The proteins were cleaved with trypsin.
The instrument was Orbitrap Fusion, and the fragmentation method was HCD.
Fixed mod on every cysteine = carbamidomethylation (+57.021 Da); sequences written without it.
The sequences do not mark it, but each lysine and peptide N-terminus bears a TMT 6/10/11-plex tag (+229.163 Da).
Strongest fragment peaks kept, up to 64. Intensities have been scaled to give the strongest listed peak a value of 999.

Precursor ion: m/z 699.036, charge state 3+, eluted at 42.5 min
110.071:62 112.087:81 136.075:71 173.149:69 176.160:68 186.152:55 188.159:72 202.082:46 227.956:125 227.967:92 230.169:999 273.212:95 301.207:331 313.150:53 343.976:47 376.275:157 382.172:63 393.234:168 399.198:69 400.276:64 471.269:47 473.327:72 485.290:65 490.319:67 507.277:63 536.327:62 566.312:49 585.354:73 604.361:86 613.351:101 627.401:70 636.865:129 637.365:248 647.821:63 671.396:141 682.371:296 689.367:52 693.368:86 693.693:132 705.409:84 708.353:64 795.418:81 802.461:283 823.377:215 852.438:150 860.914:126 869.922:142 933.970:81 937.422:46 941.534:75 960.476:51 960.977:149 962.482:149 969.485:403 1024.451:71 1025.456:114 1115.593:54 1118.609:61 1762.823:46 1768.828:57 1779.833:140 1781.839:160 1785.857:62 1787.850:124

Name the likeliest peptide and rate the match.
YNSNDNSLRPTNNK
P(correct): 99%

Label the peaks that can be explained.
imm(R-17) = 112.087, imm(Y) = 136.075, whole tag = 230.169, int(PTN) = 313.150, y1 = 376.275, b1 = 393.234, y6-17^2+ = 471.269, y2 = 490.319, b2 = 507.277, y7^2+ = 536.327, a3 = 566.312, y3 = 604.361, y9^2+ = 636.865, y4 = 705.409, b4 = 708.353, y5 = 802.461, b5 = 823.377, b6 = 937.422, y6-17 = 941.534, b7 = 1024.451

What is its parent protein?
Ataxin-2 homolog (Atx2, Q8SWR8), residues 23 to 36.

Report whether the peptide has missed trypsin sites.
It has none.

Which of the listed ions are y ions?
y1, y2, y3, y4, y5, y7 and y9.

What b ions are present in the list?
b1, b2, b4, b5, b6 and b7.